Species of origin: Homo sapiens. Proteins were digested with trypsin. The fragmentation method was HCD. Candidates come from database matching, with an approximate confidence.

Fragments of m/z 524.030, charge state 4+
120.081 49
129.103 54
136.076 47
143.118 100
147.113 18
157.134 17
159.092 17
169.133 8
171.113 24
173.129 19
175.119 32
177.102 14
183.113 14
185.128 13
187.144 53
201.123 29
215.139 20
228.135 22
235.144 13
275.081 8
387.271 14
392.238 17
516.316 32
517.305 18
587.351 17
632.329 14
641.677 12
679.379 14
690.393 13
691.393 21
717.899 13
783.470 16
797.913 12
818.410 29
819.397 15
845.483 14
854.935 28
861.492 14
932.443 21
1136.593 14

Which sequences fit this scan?
* GLTLNC[+57.0215]LGKKEEAYELVR, 0.99

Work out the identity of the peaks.
  143.118 a2
  136.076 Y immonium
  516.316 y4
  175.119 y1
  854.935 y14^2
  171.113 b2
  679.379 y5
  387.271 y3
  1136.593 y9
  717.899 y12^2
  797.913 y13^2
  641.677 y16^3

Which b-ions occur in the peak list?
b2.

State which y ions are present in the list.
y1, y3, y4, y5, y9, y12, y13, y14 and y16.